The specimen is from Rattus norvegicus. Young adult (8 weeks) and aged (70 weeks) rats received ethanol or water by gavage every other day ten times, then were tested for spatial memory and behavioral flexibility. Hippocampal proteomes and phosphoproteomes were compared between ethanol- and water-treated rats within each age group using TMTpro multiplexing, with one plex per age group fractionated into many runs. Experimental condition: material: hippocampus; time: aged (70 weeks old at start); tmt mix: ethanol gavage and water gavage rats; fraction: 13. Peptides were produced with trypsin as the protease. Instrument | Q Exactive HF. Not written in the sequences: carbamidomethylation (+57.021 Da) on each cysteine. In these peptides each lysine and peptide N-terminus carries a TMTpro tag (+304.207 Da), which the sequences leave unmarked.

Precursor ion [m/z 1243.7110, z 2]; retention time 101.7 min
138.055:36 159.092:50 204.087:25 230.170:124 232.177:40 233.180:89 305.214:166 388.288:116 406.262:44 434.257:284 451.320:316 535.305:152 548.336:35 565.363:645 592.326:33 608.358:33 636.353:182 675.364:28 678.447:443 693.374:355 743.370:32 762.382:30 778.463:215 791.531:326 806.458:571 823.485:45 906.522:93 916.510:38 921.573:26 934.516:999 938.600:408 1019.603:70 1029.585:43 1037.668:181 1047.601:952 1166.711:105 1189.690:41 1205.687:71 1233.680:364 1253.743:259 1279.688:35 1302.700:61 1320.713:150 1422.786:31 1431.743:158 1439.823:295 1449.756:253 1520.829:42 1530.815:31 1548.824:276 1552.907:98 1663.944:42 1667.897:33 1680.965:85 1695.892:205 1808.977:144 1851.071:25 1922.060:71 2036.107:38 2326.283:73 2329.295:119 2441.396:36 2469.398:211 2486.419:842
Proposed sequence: ETTGIQIWSEVFLINK
Est. probability: 0.99
Modified residues: only the fixed ones
Elemental formula: C103[13C]14H186N22[15N]4O32
Matched intensity: 90%
Backbone bonds with an ion: 15 of 15
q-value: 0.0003
Measured neutral mass: 2485.407 Da
Residues whose order the peaks leave open: none
Fragment annotation: 159.09 [Imm-W]; 305.21 [whole tag]; 406.26 [a1]; 434.26 [b1]; 451.32 [y1]; 535.31 [b2]; 548.34 [y2-NH3]; 565.36 [y2]; 608.36 [a3]; 636.35 [b3]; 675.36 [b4-H2O]; 678.45 [y3]; 693.37 [b4]; 778.46 [a5]; 791.53 [y4]; 806.46 [b5]; 906.52 [a6]; 916.51 [b6-H2O]; 921.57 [y5-NH3]; 934.52 [b6]; 938.60 [y5]; 1019.60 [a7]; 1029.59 [b7-H2O]; 1037.67 [y6]; 1047.60 [b7]; 1166.71 [y7]; 1205.69 [a8]; 1233.68 [b8]; 1253.74 [y8]; 1302.70 [b9-H2O]; 1320.71 [b9]; 1422.79 [y9-NH3]; 1431.74 [b10-H2O]; 1439.82 [y9]; 1449.76 [b10]; 1520.83 [a11]; 1530.82 [b11-H2O]; 1548.82 [b11]; 1552.91 [y10]; 1663.94 [y11-NH3]; 1667.90 [a12]; 1680.97 [y11]; 1695.89 [b12]; 1808.98 [b13]; 1851.07 [y13]; 1922.06 [b14]; 2036.11 [b15]; 2486.42 [precursor]